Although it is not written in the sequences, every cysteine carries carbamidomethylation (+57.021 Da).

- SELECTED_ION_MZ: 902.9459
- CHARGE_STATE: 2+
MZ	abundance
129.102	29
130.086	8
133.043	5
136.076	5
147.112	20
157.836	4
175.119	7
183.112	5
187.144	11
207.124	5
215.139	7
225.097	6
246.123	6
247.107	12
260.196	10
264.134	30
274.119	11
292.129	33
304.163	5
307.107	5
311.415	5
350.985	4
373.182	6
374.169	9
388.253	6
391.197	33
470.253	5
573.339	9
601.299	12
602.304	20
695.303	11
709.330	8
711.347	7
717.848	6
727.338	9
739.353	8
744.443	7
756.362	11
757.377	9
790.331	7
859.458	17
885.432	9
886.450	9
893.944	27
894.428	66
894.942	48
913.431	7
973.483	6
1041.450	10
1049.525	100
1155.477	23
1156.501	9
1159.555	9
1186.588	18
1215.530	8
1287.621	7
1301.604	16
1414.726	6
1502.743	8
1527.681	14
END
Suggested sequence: QYVIDHPSYEANQIK
Confidence: 99%
PTMs: none; Theoretical neutral mass: 1803.8792 Da; Error: -1.1 ppm; Explained intensity: 61%; Bond coverage: 9 of 14; Order taken from the database: Q1-Y2, P7-E10, A11-N12
Marked peaks: y1 (147.112) | y2 (260.196) | y3 (388.253) | y5 (573.339) | y9 (1049.525) | y10 (1186.588) | y11 (1301.604) | y13++ (757.377) | b2 (292.129) | b3 (391.197) | b6 (756.362) | b12++ (709.330) | y1-H2O (129.102) | y1-NH3 (130.086) | b2-H2O (274.119) | b3-H2O (373.182) | b3-NH3 (374.169) | b5-H2O (601.299) | b6-NH3 (739.353) | b10-NH3 (1215.530) | b13-H2O (1527.681) | a2 (264.134) | precursor-H2O++ (893.944) | precursor-NH3++ (894.428) | Y immonium (136.076)

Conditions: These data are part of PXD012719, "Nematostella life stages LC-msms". Origin (species): Nematostella vectensis. enzyme=trypsin. Instrument | Q Exactive. Fragment m/z values are singly charged equivalents where a charge could be assigned, and as recorded otherwise.